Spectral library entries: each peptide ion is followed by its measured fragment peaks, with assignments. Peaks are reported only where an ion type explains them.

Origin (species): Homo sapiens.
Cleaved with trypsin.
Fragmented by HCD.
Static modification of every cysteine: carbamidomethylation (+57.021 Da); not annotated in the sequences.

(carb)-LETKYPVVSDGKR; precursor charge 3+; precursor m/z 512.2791
129.1021 -> 1.00 "a1"
136.0757 -> 0.27 "Imm-Y"
157.0971 -> 0.20 "b1"
175.1188 -> 0.30 "y1"
230.1497 -> 0.21 "int TK"
360.2351 -> 0.57 "y3"
387.1872 -> 0.16 "b3"
475.2611 -> 0.22 "y4"
515.2826 -> 0.14 "b4"
562.2943 -> 0.77 "y5"
660.3336 -> 0.11 "b5-H2O"
661.3195 -> 0.12 "b5-NH3"
661.3632 -> 0.43 "y6"
678.3448 -> 0.40 "b5"
857.4851 -> 0.35 "y8"
ID confidence: 99%

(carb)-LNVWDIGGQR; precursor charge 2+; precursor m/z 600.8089
228.1337 -> 0.23 "int IGG"
271.1393 -> 0.59 "b2"
342.2126 -> 0.10 "a3"
360.1984 -> 0.04 "y3"
370.2075 -> 0.17 "b3"
417.2191 -> 0.22 "y4"
530.3037 -> 0.31 "y5"
556.2874 -> 0.06 "b4"
645.3290 -> 0.41 "y6"
814.3851 -> 0.05 "y7-NH3"
831.4070 -> 1.00 "y7"
930.4792 -> 0.18 "y8"
1044.5193 -> 0.14 "y9"
ID confidence: 99%